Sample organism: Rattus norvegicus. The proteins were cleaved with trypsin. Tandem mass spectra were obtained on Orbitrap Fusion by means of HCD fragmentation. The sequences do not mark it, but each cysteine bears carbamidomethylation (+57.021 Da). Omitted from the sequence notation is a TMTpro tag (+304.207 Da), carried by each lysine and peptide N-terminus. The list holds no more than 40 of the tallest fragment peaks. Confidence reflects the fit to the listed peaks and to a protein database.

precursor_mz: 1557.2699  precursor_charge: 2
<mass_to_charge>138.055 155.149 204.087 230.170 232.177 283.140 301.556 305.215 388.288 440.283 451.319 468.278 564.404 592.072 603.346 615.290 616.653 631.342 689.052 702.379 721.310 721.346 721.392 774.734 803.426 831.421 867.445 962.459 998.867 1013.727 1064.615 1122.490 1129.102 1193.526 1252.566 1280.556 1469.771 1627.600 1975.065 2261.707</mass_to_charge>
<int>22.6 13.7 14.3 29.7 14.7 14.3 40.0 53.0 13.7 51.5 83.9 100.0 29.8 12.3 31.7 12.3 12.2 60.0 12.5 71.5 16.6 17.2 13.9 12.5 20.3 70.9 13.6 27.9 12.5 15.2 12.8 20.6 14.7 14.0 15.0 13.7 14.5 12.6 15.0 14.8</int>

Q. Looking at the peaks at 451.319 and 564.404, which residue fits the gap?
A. Gap of 113.085 observed, consistent with residue mass 113.084 for leucine or isoleucine (L/I).

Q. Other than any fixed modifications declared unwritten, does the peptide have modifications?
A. No, there is none to report.

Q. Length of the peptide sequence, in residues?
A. 22 amino acid residues.

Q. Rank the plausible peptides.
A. YYAEMCASPGQSDTALLEEELK, 99%

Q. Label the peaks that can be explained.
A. 451.319: y1; 564.404: y2; 1064.615: y6; 468.278: b1; 631.342: b2; 702.379: b3; 831.421: b4; 962.459: b5; 1122.490: b6; 1193.526: b7; 1280.556: b8; 440.283: a1; 603.346: a2; 803.426: a4; 1252.566: a8; 283.140: int. PGQ; 305.215: intact tag